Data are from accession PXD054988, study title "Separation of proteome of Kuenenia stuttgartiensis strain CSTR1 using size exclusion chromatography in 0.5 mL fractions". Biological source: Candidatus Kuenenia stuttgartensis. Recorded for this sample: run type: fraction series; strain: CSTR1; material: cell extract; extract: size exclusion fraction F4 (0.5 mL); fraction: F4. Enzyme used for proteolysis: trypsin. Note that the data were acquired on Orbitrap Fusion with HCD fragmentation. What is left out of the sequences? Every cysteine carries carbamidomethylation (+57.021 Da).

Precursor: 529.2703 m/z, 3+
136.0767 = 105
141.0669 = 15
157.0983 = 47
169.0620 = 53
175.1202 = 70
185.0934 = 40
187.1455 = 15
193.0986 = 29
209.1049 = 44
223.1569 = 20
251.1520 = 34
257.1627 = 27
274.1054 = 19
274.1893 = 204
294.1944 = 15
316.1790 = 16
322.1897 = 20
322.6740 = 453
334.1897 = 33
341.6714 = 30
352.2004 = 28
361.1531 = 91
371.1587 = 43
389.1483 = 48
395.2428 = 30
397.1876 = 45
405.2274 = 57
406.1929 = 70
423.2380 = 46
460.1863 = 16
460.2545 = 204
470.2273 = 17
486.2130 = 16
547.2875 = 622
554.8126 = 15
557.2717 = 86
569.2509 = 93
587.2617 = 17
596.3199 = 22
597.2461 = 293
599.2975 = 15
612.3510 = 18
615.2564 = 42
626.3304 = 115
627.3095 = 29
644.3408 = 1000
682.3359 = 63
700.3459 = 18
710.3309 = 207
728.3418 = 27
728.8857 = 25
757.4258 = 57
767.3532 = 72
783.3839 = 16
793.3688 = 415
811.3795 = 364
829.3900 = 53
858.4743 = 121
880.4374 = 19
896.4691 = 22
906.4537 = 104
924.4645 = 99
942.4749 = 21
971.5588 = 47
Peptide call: EGGYAHITLPSGEVR, 99%
Chemical formula: C69H108N20O23 | Calculated monoisotopic mass: 1584.7896 Da | Intensity explained: 79% | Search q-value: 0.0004 | Order not shown by the fragments: G2-A5, G12-E13
Peak annotations:
644.3408 → y6
547.2875 → y5
322.6740 → y6^2+
811.3795 → b8-H2O
597.2461 → b6-H2O
710.3309 → b7-H2O
274.1893 → y2
460.2545 → y4
858.4743 → y8
626.3304 → y6-H2O
136.0767 → imm(Y)
924.4645 → b9-H2O
175.1202 → y1
406.1929 → b8-H2O^2+
757.4258 → y7
169.0620 → b2-H2O
829.3900 → b8
389.1483 → b4-H2O
971.5588 → y9
157.0983 → int PS-CO
423.2380 → int AHIT
209.1049 → int AH
371.1587 → int PSGE
615.2564 → b6
185.0934 → int PS
251.1520 → int HI
334.1897 → int HIT-H2O
627.3095 → y6-NH3
352.2004 → int HIT
257.1627 → y2-NH3
728.3418 → b7
728.8857 → y14^2+
942.4749 → b9
322.1897 → int AHI
223.1569 → int HI-CO
274.1054 → int SGE
700.3459 → a7
587.2617 → a6
470.2273 → int PSGEV
460.1863 → b5-H2O
554.8126 → y10^2+